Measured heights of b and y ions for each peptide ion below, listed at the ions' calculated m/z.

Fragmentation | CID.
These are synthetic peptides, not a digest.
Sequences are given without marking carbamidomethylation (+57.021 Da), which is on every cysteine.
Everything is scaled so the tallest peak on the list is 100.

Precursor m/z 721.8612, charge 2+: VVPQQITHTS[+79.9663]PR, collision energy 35
```text
  272.172 (10.0) y(2)
  439.170 (1.0) y(3)
  540.218 (2.0) y(4)
  552.314 (7.0) b(5)
  574.266 (21.0) y(9)++
  622.793 (100.0) y(10)++
  665.398 (3.0) b(6)
  677.277 (3.0) y(5)
  778.324 (4.0) y(6)
  891.408 (1.0) y(7)
  903.505 (2.0) b(8)
  1171.551 (1.0) b(10)
  1244.578 (2.0) y(10)
```

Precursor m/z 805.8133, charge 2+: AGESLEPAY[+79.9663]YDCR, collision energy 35
```text
  258.108 (2.0) b(3)
  335.150 (4.0) y(2)
  345.140 (1.0) b(4)
  450.177 (2.0) y(3)
  458.225 (5.0) b(5)
  464.157 (1.0) y(6)++
  512.683 (3.0) y(7)++
  577.205 (2.0) y(8)++
  587.267 (17.0) b(6)
  613.240 (8.0) y(4)
  633.747 (5.0) y(9)++
  677.263 (6.0) y(10)++
  684.320 (3.0) b(7)
  741.784 (9.0) y(11)++
  755.357 (3.0) b(8)
  770.295 (5.0) y(12)++
  856.270 (5.0) y(5)
  927.307 (2.0) y(6)
  998.387 (6.0) b(9)
  1024.359 (100.0) y(7)
  1153.402 (17.0) y(8)
  1161.450 (1.0) b(10)
  1266.486 (3.0) y(9)
  1276.477 (5.0) b(11)
  1436.508 (2.0) b(12)
```

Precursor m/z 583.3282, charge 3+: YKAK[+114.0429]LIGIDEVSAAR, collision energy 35
```text
  175.119 (3.0) y(1)
  202.616 (2.0) y(4)++
  246.156 (6.0) y(2)
  292.166 (9.0) b(2)
  303.174 (1.0) b(4)++
  317.193 (18.0) y(3)
  359.716 (3.0) b(5)++
  363.203 (2.0) b(3)
  374.185 (7.0) y(7)++
  404.225 (93.0) y(4)
  416.258 (29.0) b(6)++
  430.727 (9.0) y(8)++
  444.769 (11.0) b(7)++
  459.238 (5.0) y(9)++
  501.311 (98.0) b(8)++
  503.294 (60.0) y(5)
  515.780 (26.0) y(10)++
  558.824 (58.0) b(9)++
  572.322 (25.0) y(11)++
  605.341 (8.0) b(4)
  623.346 (54.0) b(10)++
  632.336 (37.0) y(6)
  672.880 (100.0) b(11)++
  693.391 (7.0) y(12)++
  716.396 (35.0) b(12)++
  718.425 (16.0) b(5)
  728.910 (20.0) y(13)++
  747.363 (82.0) y(7)
  751.914 (17.0) b(13)++
  787.433 (13.0) b(14)++
  792.957 (5.0) y(14)++
  831.509 (40.0) b(6)
  860.447 (6.0) y(8)
  888.530 (14.0) b(7)
  917.469 (23.0) y(9)
  1001.614 (9.0) b(8)
  1030.553 (2.0) y(10)
  1116.641 (1.0) b(9)
  1245.684 (1.0) b(10)
```

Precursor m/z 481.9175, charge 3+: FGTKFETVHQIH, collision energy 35
```text
  156.077 (43.0) y(1)
  199.113 (3.0) y(3)++
  205.097 (10.0) b(2)
  217.624 (1.0) b(4)++
  267.643 (77.0) y(4)++
  269.161 (18.0) y(2)
  306.145 (5.0) b(3)
  317.177 (15.0) y(5)++
  355.679 (3.0) b(6)++
  367.701 (31.0) y(6)++
  397.219 (46.0) y(3)
  406.203 (11.0) b(7)++
  432.222 (14.0) y(7)++
  434.240 (14.0) b(4)
  455.737 (29.0) b(8)++
  505.756 (49.0) y(8)++
  524.267 (27.0) b(9)++
  534.278 (100.0) y(4)
  569.804 (29.0) y(9)++
  581.308 (16.0) b(5)
  588.296 (100.0) b(10)++
  620.328 (39.0) y(10)++
  633.347 (13.0) y(5)
  644.838 (70.0) b(11)++
  648.838 (79.0) y(11)++
  710.351 (19.0) b(6)
  734.394 (11.0) y(6)
  811.398 (29.0) b(7)
  863.437 (3.0) y(7)
  910.467 (23.0) b(8)
  1010.505 (5.0) y(8)
  1047.526 (2.0) b(9)
```

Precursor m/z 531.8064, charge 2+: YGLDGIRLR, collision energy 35
```text
  175.119 (6.0) y(1)
  221.092 (5.0) b(2)
  288.203 (5.0) y(2)
  307.708 (100.0) y(5)++
  334.176 (2.0) b(3)
  365.222 (3.0) y(6)++
  421.764 (3.0) y(7)++
  444.304 (2.0) y(3)
  449.203 (8.0) b(4)
  450.275 (5.0) y(8)++
  614.410 (11.0) y(5)
  729.437 (2.0) y(6)
  775.410 (4.0) b(7)
  888.494 (5.0) b(8)
```

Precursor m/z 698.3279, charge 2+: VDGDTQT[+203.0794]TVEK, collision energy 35
```text
  215.103 (17.0) b(2)
  272.124 (4.0) b(3)
  276.155 (31.0) y(2)
  375.224 (42.0) y(3)
  387.151 (53.0) b(4)
  476.271 (28.0) y(4)
  488.199 (8.0) b(5)
  505.256 (3.0) y(7)++
  562.770 (4.0) y(8)++
  591.280 (15.0) y(9)++
  616.257 (48.0) b(6)
  648.794 (49.0) y(10)++
  780.399 (74.0) y(5)
  908.457 (42.0) y(6)
  1009.505 (100.0) y(7)
  1021.432 (3.0) b(8)
  1120.500 (10.0) b(9)
  1124.532 (18.0) y(8)
  1181.553 (24.0) y(9)
  1249.543 (14.0) b(10)
  1296.580 (17.0) y(10)
```